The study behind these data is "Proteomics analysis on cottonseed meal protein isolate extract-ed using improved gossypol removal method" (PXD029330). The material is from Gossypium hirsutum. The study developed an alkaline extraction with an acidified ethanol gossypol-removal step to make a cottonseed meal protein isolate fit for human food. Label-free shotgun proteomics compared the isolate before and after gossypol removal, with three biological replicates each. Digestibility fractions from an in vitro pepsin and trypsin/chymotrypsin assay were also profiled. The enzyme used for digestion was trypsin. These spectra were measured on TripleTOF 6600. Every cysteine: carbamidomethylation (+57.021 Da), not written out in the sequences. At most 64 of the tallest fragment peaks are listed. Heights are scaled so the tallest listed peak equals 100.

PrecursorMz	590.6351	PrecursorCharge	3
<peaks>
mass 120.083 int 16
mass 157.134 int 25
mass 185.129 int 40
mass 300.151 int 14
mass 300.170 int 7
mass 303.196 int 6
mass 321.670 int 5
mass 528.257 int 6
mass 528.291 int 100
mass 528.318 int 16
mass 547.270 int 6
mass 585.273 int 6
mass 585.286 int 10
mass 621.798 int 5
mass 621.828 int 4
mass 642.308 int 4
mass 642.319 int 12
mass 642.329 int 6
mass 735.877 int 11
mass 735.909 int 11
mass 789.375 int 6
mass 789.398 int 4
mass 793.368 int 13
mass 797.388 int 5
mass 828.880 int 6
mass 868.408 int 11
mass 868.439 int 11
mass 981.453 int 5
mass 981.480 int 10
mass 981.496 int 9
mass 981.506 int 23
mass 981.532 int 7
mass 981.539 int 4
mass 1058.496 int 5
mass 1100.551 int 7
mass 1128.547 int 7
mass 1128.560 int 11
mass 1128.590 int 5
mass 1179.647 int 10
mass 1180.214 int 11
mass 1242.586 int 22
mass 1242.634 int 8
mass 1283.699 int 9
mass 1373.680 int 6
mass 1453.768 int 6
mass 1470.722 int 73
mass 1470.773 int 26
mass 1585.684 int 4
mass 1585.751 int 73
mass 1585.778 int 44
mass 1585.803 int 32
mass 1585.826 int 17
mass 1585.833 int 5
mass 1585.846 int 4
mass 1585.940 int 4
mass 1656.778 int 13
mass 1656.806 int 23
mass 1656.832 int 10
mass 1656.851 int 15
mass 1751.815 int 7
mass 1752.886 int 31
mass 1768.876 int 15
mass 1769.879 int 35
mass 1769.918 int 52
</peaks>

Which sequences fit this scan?
LADPERADIFNPQAGR (prob. 99%)

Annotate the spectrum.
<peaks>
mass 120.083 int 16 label immonium F
mass 157.134 int 25 label a2
mass 185.129 int 40 label b2
mass 300.151 int 14 label b3
mass 300.170 int 7 label n/a
mass 303.196 int 6 label n/a
mass 321.670 int 5 label y6²⁺
mass 528.257 int 6 label n/a
mass 528.291 int 100 label y5
mass 528.318 int 16 label n/a
mass 547.270 int 6 label n/a
mass 585.273 int 6 label n/a
mass 585.286 int 10 label n/a
mass 621.798 int 5 label b11²⁺
mass 621.828 int 4 label n/a
mass 642.308 int 4 label n/a
mass 642.319 int 12 label n/a
mass 642.329 int 6 label y6
mass 735.877 int 11 label y13²⁺
mass 735.909 int 11 label n/a
mass 789.375 int 6 label n/a
mass 789.398 int 4 label y7
mass 793.368 int 13 label n/a
mass 797.388 int 5 label n/a
mass 828.880 int 6 label n/a
mass 868.408 int 11 label b8
mass 868.439 int 11 label n/a
mass 981.453 int 5 label n/a
mass 981.480 int 10 label n/a
mass 981.496 int 9 label b9
mass 981.506 int 23 label n/a
mass 981.532 int 7 label n/a
mass 981.539 int 4 label n/a
mass 1058.496 int 5 label n/a
mass 1100.551 int 7 label n/a
mass 1128.547 int 7 label n/a
mass 1128.560 int 11 label b10
mass 1128.590 int 5 label n/a
mass 1179.647 int 10 label n/a
mass 1180.214 int 11 label n/a
mass 1242.586 int 22 label n/a
mass 1242.634 int 8 label b11
mass 1283.699 int 9 label n/a
mass 1373.680 int 6 label y12
mass 1453.768 int 6 label n/a
mass 1470.722 int 73 label y13
mass 1470.773 int 26 label n/a
mass 1585.684 int 4 label n/a
mass 1585.751 int 73 label n/a
mass 1585.778 int 44 label y14
mass 1585.803 int 32 label n/a
mass 1585.826 int 17 label n/a
mass 1585.833 int 5 label n/a
mass 1585.846 int 4 label n/a
mass 1585.940 int 4 label n/a
mass 1656.778 int 13 label n/a
mass 1656.806 int 23 label y15
mass 1656.832 int 10 label n/a
mass 1656.851 int 15 label n/a
mass 1751.815 int 7 label n/a
mass 1752.886 int 31 label n/a
mass 1768.876 int 15 label n/a
mass 1769.879 int 35 label parent
mass 1769.918 int 52 label n/a
</peaks>

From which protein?
Legumin A (LEGA, P09802), residues 339 to 354; the same sequence is also encoded elsewhere (other genes: 1).

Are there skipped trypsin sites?
The number of missed sites is 1: after R6.

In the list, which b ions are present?
b2, b3, b8, b9, b10 and b11.